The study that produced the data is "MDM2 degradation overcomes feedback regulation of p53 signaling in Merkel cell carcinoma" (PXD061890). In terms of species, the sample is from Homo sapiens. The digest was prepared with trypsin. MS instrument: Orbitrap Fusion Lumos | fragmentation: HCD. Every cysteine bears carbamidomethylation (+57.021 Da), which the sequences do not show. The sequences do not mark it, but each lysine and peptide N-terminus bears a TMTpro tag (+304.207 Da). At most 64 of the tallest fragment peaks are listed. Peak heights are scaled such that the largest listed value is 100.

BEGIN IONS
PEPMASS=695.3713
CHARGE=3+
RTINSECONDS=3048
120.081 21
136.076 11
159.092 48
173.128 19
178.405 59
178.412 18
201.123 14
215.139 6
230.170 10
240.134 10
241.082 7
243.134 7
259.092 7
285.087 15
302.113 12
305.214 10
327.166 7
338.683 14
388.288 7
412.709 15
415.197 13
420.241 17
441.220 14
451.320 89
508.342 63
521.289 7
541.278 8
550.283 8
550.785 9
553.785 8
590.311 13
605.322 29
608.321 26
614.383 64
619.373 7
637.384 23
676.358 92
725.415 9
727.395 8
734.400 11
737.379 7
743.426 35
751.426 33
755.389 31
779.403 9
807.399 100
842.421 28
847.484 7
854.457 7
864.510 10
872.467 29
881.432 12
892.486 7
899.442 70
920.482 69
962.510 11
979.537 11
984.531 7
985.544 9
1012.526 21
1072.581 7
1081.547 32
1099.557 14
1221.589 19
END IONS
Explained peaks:
451.320: y1
614.383: y2
743.426: y3
872.467: y4
985.544: y5
1072.581: y6
420.241: b1
521.289: b2
608.321: b3
755.389: b4
842.421: b5
899.442: b6
1012.526: b7
1099.557: b8
725.415: y3-18
854.457: y4-18
590.311: b3-18
737.379: b4-18
881.432: b6-18
1081.547: b8-18
727.395: a4
984.531: a7
120.081: immonium F
136.076: immonium Y
305.214: intact tag
ID: DTSFSGLSLEEYK
Probability: 0.99
Other candidates: none in contention
Modified residues: only the fixed ones
Formula: C81[13C]14H148N16[15N]4O31
Monoisotopic mass: 2083.0970 Da
Error: -2.4 ppm
Explained intensity: 41%
Backbone bonds with an ion: 12 of 12
Protein: Ubiquinol-cytochrome c reductase complex assembly factor 2 (UQCC2, Q9BRT2)
Protein positions: 77-89
Precursor neutral mass: 2083.092 Da